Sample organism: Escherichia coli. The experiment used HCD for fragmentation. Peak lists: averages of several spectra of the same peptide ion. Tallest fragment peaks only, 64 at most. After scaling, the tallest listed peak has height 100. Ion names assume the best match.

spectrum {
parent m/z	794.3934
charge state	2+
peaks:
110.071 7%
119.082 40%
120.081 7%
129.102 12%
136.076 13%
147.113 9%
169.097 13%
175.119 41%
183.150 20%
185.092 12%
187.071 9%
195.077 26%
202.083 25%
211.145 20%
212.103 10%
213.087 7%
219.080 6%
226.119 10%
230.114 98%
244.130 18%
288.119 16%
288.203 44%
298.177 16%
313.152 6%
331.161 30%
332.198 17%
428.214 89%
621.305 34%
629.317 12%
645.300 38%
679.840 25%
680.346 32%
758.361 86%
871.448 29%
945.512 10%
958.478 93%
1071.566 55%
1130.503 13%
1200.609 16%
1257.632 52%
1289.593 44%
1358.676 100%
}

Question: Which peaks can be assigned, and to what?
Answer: 175.119 -> y1 +R, 288.203 -> y2 +L, 621.305 -> y5 +CTE, 758.361 -> y6 +H, 871.448 -> y7 +I, 958.478 -> y8 +S, 1071.566 -> y9 +L, 1200.609 -> y10 +E, 1257.632 -> y11 +G, 629.317 -> y11++, 1358.676 -> y12 +T, 679.840 -> y12++, 230.114 -> b2 +TQ, 331.161 -> b3 +T, 212.103 -> b2-H2O, 213.087 -> b2-NH3, 313.152 -> b3-H2O, 187.071 -> int GE, 288.119 -> int TGE, 110.071 -> Imm-H, 680.346 -> y12++ isotope

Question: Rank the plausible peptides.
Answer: TQTGELSIHCTELR, confident

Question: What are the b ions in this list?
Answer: b2 and b3.